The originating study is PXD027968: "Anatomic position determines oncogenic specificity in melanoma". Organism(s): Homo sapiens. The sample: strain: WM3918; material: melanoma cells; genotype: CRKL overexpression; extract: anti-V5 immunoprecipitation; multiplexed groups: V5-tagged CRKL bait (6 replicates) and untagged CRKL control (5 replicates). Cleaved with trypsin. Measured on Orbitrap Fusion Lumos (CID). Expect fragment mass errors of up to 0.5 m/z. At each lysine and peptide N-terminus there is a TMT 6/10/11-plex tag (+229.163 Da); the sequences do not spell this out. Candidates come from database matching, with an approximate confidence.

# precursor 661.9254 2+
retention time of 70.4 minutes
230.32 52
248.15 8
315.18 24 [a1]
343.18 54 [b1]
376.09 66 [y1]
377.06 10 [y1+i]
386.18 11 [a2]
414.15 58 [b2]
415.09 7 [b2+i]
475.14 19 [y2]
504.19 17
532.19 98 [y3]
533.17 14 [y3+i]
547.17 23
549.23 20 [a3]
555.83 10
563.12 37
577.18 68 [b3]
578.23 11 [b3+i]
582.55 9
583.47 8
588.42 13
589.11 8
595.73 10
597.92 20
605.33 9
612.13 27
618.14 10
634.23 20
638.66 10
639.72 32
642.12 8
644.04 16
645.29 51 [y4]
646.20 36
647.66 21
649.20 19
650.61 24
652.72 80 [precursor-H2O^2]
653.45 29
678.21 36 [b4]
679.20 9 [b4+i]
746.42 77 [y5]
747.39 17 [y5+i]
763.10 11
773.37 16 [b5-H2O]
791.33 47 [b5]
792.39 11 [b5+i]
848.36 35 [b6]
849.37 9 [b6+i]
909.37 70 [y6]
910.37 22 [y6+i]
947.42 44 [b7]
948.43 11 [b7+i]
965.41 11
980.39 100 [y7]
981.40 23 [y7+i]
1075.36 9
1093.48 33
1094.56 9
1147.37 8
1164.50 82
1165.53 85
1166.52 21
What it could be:
1. LAYTLGVK (confidence 0.99)
Elemental formula: C57[13C]8H109N11[15N]2O15
Calculated mass: 1321.8375 Da
Cleavages seen: 7 of 7
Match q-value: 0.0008
Order taken from the database: none